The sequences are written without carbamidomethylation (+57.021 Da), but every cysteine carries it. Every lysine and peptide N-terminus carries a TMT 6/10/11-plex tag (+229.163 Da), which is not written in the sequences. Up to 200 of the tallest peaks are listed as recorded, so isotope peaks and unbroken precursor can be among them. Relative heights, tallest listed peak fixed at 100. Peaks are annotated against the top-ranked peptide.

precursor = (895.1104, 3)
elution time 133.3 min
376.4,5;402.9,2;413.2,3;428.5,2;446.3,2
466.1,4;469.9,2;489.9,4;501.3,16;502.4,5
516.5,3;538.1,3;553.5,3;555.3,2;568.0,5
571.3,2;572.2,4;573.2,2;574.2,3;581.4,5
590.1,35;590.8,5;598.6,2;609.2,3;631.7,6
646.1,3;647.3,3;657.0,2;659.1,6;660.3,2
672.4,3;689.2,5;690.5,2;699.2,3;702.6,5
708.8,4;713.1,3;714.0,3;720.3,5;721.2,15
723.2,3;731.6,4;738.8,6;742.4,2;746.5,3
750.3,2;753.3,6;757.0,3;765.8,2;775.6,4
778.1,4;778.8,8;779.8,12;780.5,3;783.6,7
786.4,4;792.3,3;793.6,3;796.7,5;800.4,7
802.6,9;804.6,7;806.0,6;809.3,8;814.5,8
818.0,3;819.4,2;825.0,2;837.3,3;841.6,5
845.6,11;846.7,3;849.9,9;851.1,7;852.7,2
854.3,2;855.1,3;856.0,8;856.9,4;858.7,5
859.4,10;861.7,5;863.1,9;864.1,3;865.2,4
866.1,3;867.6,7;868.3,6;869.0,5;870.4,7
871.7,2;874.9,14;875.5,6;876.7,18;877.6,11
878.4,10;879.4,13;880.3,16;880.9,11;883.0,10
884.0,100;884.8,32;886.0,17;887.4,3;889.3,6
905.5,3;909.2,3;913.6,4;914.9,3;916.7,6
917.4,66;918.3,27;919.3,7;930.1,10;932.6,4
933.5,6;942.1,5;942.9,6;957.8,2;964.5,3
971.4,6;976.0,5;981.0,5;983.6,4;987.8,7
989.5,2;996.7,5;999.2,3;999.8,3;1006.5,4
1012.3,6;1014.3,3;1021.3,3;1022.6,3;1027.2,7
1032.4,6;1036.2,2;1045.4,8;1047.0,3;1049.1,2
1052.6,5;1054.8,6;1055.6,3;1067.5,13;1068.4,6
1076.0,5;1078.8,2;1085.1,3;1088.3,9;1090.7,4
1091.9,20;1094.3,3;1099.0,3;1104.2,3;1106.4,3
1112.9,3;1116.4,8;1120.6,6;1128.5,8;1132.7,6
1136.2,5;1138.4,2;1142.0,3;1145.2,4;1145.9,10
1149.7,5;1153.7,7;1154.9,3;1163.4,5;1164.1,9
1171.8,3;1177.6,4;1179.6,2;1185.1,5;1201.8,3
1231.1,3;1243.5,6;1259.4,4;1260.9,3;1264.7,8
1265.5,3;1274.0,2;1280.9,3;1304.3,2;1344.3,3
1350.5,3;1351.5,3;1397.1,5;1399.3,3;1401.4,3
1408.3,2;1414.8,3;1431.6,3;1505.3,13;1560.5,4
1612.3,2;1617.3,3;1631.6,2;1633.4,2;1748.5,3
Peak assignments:
930.1,y9
590.1,y11++ +FT
721.2,y13++ +FD
778.8,y14++ +D
884.0,y16++ +PN
1091.9,y20++
501.3,b3 +VGD
689.2,b5 +TS
917.4,b7 +LD
1128.5,b9 +PN
1243.5,b10 +D
1505.3,b12 +FD
874.9,y16-H2O++
502.4,b3 iso1
918.3,b7 iso1
Best match: VGDTSLDPNDFDFTVTGR(+14.02)GSPSR (75%); else none of these (25%)

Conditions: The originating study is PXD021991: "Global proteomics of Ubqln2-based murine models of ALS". Species in the dataset: Homo sapiens and Mus musculus. Sample details: material: hippocampus; tmt channels: Ubqln2 knockout and wild type littermates mixed; method: TMT10-plex SPS-MS3, Orbitrap Fusion; fraction: 3. Proteins were subjected to digestion with trypsin. Precursor fragmentation: CID. Low-resolution MS/MS; allow 0.5 m/z on fragment masses.